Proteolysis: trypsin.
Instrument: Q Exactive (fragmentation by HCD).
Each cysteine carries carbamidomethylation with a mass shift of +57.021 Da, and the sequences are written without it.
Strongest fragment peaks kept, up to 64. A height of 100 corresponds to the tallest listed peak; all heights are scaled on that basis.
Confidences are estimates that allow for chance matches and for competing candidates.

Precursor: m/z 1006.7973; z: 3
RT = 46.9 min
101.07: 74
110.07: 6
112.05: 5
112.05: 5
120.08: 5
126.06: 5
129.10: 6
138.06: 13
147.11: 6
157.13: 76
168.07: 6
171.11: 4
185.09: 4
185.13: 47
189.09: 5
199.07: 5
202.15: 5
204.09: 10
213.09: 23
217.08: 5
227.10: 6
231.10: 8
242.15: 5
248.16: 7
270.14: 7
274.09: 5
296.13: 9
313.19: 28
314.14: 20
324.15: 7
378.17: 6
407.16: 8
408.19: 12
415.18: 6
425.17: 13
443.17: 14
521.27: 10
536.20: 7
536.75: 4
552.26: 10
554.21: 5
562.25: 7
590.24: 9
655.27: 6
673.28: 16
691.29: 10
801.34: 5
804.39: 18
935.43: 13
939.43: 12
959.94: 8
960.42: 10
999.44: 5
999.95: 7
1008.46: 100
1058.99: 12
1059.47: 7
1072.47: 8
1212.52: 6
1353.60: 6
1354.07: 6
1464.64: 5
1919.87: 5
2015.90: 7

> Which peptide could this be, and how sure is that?
AIQPDTEFTPPELDASSFHMGPELCTK (very strong, 99%)

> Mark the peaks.
101.07: imm Q, 110.07: imm H, 120.08: imm F, 129.10: y1-H2O, 147.11: y1, 157.13: a2, 185.09: PD-CO internal, 185.13: b2, 189.09: DT-CO internal, 199.07: DT-H2O internal, 213.09: PD internal, 217.08: DT internal, 227.10: PE internal, 231.10: TE internal, 242.15: IQ internal, 248.16: y2, 296.13: PDT-H2O internal, 313.19: b3, 314.14: PDT internal, 324.15: PPE internal, 378.17: TEF internal, 408.19: y3, 443.17: PDTE internal, 521.27: y4, 536.75: y9^2, 552.26: PPELD internal, 590.24: PDTEF internal, 804.39: y7, 935.43: y8, 959.94: y17^2, 999.44: y18-H2O^2, 999.95: y18-NH3^2, 1008.46: y18^2, 1058.99: y19^2, 1353.60: y24^2, 2015.90: y18

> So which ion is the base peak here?
m/z 1008.46 represents y18^2, namely the last 18 residues (PPELDASSFHMGPELCTK), charge 2+.

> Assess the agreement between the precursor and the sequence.
Calculation gives m/z 1006.8002, hence an error of -2.8 ppm.